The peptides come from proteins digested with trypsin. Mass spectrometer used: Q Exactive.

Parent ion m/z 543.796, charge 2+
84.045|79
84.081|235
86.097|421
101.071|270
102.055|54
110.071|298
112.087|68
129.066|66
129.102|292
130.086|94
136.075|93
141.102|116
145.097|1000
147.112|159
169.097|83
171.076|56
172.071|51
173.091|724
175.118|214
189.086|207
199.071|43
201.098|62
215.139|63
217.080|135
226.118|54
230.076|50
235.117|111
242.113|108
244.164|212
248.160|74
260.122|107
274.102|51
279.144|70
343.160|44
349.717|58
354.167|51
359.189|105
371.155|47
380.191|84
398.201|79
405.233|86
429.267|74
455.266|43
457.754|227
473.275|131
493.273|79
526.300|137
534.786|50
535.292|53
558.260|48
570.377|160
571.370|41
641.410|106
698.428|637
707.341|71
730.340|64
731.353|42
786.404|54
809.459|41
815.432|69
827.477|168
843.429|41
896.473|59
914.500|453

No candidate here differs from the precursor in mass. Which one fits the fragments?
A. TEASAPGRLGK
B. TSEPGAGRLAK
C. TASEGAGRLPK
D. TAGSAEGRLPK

Chosen: C (TASEGAGRLPK). The matched b and y ions number 4 for A, 3 for B, 13 for C and 9 for D.

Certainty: 99%
Peak identities:
  147.11 y1
  244.16 y2
  641.41 y6
  698.43 y7
  349.72 y7++
  827.48 y8
  914.50 y9
  457.75 y9++
  493.27 y10++
  173.09 b2
  260.12 b3
  730.34 b8
  843.43 b9
  129.10 y1-H2O
  130.09 y1-NH3
  809.46 y8-H2O
  405.23 y8-H2O++
  242.11 b3-H2O
  371.16 b4-H2O
  145.10 a2
  815.43 a9
  534.79 parent-H2O++
  101.07 int(GA-CO)
  129.07 int(GA)
  189.09 int(SE-CO)
  199.07 int(SE-H2O)
  217.08 int(SE)
  274.10 int(SEG)
  84.05 imm. E-H2O
  84.08 imm. K-NH3
  86.10 imm. L/I
  102.06 imm. E
  112.09 imm. R-NH3
  535.29 parent-H2O++ iso1